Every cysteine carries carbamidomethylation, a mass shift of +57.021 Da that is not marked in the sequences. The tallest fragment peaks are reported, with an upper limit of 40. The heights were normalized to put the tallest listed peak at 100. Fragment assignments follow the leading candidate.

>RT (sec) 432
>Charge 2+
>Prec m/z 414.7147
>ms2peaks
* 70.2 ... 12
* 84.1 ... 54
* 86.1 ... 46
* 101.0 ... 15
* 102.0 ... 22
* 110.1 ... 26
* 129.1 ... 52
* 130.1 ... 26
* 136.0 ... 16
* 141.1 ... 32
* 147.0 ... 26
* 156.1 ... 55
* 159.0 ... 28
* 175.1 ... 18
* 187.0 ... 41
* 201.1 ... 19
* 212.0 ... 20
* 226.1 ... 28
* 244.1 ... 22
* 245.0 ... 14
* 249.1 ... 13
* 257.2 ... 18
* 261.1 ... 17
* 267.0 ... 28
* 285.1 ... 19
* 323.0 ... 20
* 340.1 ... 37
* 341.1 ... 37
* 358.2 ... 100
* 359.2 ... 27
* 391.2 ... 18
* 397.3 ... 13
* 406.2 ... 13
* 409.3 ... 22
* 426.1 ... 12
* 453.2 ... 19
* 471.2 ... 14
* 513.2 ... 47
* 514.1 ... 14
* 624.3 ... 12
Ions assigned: 147.0 (y1); 261.1 (y2); 129.1 (y1-H2O); 244.1 (y2-NH3); 226.1 (b2-NH3); 453.2 (b4-H2O); 101.0 (a1); 340.1 (b3-H2O or y3-H2O); 358.2 (y3 or b3); 471.2 (y4 or b4); 70.2 (immonium P); 86.1 (immonium L/I)
Top candidate: QNDIPNK
Confidence: moderate
Could also be: NQDLPNK (very weak)
More than one peptide fits the precursor and some of the fragments.
Observed mass: 827.415 Da

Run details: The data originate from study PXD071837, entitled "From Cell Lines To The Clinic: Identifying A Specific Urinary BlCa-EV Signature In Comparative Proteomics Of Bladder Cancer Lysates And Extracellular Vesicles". Taxon: Homo sapiens. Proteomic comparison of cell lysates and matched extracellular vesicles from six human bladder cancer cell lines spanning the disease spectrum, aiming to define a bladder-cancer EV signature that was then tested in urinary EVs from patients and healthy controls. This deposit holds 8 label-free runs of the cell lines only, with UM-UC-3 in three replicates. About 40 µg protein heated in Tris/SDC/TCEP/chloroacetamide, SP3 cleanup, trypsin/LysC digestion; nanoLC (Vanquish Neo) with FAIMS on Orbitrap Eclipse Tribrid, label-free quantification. Enzymatic digestion was performed using trypsin. Instrument used: Orbitrap Eclipse. Fragmentation used: HCD. Fragment masses are of low resolution, good to about 0.5 m/z.